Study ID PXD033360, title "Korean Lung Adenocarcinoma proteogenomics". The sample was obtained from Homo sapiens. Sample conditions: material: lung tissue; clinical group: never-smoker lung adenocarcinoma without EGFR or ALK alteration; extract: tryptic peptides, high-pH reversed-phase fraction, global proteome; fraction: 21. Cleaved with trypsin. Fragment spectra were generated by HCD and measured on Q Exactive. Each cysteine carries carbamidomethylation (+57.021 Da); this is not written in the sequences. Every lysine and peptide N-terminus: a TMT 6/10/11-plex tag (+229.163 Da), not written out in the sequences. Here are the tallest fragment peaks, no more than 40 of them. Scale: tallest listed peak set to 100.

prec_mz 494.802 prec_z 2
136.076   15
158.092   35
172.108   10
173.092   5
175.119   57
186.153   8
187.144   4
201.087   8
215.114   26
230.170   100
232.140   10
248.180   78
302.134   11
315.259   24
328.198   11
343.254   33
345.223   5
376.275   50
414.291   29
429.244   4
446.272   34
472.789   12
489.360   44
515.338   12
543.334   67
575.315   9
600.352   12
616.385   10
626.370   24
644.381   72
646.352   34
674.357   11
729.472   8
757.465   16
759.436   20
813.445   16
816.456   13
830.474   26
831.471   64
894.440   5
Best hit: LAETLGR
Chance of being right: 99%
Modified residues: only the fixed ones; Theoretical neutral mass: 987.5916 Da; Bond coverage: 6 of 6; Species: Homo sapiens; Order not fixed by the main ion series: none
Peak labels:
175.119,y1
232.140,y2
345.223,y3
446.272,y4
575.315,y5
646.352,y6
343.254,b1
414.291,b2
543.334,b3
644.381,b4
757.465,b5
158.092,y1-NH3
215.114,y2-NH3
328.198,y3-NH3
429.244,y4-NH3
626.370,b4-H2O
315.259,a1
515.338,a3
616.385,a4
729.472,a5
173.092,internal AE-CO
201.087,internal AE
302.134,internal AET
230.170,whole tag